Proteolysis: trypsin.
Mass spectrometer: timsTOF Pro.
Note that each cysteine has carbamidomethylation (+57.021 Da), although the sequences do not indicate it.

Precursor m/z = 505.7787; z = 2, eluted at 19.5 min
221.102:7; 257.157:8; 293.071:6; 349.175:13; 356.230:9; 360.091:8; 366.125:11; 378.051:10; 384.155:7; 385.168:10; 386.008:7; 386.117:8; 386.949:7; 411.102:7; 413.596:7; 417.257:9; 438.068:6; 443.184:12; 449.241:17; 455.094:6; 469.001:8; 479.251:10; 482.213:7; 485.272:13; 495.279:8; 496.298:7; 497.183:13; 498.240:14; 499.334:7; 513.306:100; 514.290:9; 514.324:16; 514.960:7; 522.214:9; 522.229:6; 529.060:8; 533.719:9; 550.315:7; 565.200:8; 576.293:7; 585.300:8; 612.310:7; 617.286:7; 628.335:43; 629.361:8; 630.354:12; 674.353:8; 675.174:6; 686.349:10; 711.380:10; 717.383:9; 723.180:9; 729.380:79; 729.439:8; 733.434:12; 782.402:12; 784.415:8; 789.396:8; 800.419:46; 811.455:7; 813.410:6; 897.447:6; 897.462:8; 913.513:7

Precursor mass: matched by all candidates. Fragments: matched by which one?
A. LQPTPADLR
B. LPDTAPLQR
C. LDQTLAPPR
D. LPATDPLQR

Candidate D. Matches among the b and y ions: 2 for A, 5 for B, 2 for C and 7 for D.

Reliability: 99%
Fragment ions: 257.157 = y4^2; 385.168 = int(PATD); 449.241 = y8^2; 498.240 = b5; 513.306 = y4; 628.335 = y5; 711.380 = y6-18; 729.380 = y6; 782.402 = y7-18; 800.419 = y7; 897.462 = y8